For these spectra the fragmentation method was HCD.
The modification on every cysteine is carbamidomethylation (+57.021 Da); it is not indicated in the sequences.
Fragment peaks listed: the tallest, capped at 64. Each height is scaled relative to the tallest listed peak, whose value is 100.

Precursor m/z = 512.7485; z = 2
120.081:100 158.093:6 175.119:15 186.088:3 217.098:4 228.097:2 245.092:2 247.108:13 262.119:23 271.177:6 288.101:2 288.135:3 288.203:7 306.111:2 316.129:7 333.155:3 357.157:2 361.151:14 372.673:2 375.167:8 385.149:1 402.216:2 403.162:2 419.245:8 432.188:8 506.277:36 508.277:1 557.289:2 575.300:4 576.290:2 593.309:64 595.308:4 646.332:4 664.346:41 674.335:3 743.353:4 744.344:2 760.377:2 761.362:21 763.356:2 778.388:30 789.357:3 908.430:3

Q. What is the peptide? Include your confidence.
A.
- (ac)-GFNASSMLR: very strong, 99%

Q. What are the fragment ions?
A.
120.081	imm. F
158.093	y1-NH3
175.119	y1
186.088	internal-NA
247.108	b2
262.119	internal-FN
271.177	y2-NH3
288.101	internal-SSM-H2O
288.203	y2
306.111	internal-SSM
333.155	a3
361.151	b3
402.216	y3-NH3
419.245	y3
432.188	b4
506.277	y4
575.300	y5-H2O
593.309	y5
646.332	y6-H2O
664.346	y6
760.377	y7-H2O
761.362	y7-NH3
778.388	y7
908.430	y8-NH3

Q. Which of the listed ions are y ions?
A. y1, y2, y3, y4, y5, y6 and y7.